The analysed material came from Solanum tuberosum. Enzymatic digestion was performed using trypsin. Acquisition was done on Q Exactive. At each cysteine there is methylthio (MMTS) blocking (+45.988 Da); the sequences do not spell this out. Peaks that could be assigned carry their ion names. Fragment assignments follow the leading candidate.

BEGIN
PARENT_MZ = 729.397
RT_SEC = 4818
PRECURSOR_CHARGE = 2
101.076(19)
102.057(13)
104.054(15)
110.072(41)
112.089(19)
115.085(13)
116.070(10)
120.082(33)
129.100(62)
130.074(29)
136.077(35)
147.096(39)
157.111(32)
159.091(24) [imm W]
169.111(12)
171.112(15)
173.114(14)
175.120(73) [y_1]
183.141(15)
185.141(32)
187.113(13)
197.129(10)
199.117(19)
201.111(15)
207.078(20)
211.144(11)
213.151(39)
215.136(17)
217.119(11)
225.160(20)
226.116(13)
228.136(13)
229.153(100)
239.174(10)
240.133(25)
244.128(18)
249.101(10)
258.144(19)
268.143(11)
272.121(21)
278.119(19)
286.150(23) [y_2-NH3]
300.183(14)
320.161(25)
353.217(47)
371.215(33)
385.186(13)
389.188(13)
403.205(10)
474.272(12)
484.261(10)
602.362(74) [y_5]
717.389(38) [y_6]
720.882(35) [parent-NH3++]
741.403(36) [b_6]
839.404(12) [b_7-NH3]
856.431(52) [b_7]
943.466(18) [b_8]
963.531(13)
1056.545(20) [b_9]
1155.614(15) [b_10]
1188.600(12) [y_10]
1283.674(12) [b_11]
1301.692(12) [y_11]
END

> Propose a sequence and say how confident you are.
RLGWIDDSLVQR [confident, 99%]